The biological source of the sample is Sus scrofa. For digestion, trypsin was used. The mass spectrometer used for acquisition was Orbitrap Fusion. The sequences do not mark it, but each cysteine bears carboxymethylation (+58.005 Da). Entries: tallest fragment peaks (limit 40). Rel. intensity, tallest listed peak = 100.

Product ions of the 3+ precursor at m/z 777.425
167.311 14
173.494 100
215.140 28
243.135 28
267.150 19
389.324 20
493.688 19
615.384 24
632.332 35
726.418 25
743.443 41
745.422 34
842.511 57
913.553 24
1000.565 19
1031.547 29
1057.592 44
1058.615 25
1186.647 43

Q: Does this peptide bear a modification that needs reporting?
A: No, nothing to report.

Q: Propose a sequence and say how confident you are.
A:
* LEFELLSQAIEGSAVQLNLGAK (prob. 99%)

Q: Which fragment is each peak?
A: 615.384 -> y6+; 743.443 -> y7+; 842.511 -> y8+; 913.553 -> y9+; 1057.592 -> y11+; 1186.647 -> y12+; 243.135 -> b2+; 632.332 -> b5+; 745.422 -> b6+; 1031.547 -> b9+; 726.418 -> y7-NH3+; 215.140 -> a2+

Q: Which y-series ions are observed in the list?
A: y6, y7, y8, y9, y11 and y12.

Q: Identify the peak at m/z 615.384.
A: m/z 615.384: y6+, the last 6 residues (LNLGAK), charge 1+.